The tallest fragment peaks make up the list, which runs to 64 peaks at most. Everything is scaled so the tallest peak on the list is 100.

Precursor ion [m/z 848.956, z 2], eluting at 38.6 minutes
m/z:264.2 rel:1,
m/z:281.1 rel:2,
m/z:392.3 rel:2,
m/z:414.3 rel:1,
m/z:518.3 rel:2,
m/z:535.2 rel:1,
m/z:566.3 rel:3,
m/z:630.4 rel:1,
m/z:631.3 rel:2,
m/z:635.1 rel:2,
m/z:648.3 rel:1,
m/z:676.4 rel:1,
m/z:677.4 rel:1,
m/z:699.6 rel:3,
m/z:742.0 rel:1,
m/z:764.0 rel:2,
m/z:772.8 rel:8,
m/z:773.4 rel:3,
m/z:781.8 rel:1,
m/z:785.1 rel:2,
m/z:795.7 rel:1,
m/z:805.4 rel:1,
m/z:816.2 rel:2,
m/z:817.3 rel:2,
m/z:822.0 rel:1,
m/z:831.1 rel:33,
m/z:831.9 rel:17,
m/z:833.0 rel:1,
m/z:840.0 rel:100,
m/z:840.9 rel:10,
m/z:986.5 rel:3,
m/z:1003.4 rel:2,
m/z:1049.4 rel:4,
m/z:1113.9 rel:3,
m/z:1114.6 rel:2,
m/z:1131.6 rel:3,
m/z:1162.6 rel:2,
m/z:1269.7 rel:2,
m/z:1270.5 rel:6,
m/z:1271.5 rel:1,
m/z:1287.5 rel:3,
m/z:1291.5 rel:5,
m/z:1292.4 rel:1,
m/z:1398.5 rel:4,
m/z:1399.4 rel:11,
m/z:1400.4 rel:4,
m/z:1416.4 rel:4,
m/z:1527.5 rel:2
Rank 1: QR(+6.02)DELGQGLQGVEQK(+6.02) (high)
Formula: C57[13C]12H117N23O26 | Calculated mass: 1695.8943 Da | Share of listed intensity explained: 62% | Bonds covered: 8 of 14 | Protein match: Cytoskeleton-associated protein 4 (Ckap4, Q8BMK4) | Protein positions: 126-140 | Measured neutral mass: 1695.897 Da | Order taken from the database: Q1-D3, G6-L9, G11-V12
What each peak is:
m/z 281.1: y2
m/z 566.3: y5
m/z 1049.4: y10
m/z 1162.6: y11
m/z 1291.5: y12
m/z 1003.4: b9
m/z 1131.6: b10
m/z 1287.5: b12
m/z 772.8: b14^2
m/z 518.3: b4-NH3
m/z 816.2: b7-NH3
m/z 986.5: b9-NH3
m/z 1270.5: b12-NH3
m/z 1398.5: b13-H2O
m/z 1399.4: b13-NH3
m/z 840.0: parent-H2O^2
m/z 817.3: b7-NH3 iso1
m/z 1271.5: b12-NH3 iso1
m/z 1292.4: y12 iso1
m/z 1400.4: b13-NH3 iso1

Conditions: The origin of the sample is Mus musculus. Sample details: strain: TtT/GF; material: cultured cells; silac mix: vehicle (light) and SB431542 TGFβ receptor I inhibitor (heavy); fraction: fraction 4. Protein digestion was performed with trypsin. The mass spectrometer was LTQ Orbitrap. Fragment tolerance: 0.5 m/z.